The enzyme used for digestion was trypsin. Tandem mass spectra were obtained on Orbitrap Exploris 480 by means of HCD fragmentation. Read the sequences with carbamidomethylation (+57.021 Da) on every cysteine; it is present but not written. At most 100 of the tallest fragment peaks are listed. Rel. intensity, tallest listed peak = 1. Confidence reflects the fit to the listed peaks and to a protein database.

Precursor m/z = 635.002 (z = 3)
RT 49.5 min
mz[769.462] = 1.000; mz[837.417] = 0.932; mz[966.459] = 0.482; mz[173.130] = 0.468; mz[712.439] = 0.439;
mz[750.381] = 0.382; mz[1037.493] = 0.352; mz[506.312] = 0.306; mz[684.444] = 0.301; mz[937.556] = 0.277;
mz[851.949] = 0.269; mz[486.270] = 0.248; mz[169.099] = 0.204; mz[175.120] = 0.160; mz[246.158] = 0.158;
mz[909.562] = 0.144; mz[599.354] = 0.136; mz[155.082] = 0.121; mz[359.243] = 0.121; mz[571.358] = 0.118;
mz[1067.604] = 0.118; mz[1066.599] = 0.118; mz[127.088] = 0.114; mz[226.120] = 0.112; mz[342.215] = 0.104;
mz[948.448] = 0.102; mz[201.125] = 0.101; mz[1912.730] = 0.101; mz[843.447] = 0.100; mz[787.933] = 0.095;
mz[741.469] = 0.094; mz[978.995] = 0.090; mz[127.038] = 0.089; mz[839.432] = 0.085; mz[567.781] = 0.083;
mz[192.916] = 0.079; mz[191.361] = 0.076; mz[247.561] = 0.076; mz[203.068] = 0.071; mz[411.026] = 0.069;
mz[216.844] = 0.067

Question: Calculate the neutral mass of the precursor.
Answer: 1901.984 Da, from (m/z − 1.00728) × 3.

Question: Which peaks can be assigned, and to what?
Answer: 127.09 is int. GP-CO | 155.08 is int. GP | 169.10 is int. PA | 173.13 is a2 | 175.12 is y1 | 201.13 is b2 | 203.07 is int. SD | 226.12 is int. GPA | 246.16 is y2 | 342.22 is y3-NH3 | 359.24 is y3 | 486.27 is b4 | 506.31 is y4 | 567.78 is y10^2 | 571.36 is a5 | 599.35 is b5 | 684.44 is a6 | 712.44 is b6 | 741.47 is a7 | 750.38 is y6 | 769.46 is b7 | 837.42 is y7 | 851.95 is y15^2 | 909.56 is a9 | 937.56 is b9 | 948.45 is y8-H2O | 966.46 is y8 | 1037.49 is y9 | 1066.60 is b10 | 1067.60 is b10 iso1

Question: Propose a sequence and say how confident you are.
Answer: SLERILGPAESDEFLAR
Chance of being right: 0.99

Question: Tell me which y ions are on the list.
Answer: y1, y2, y3, y4, y6, y7, y8, y9, y10 and y15.

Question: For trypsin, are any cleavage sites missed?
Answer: Yes, 1; the enzyme did not cut after R4.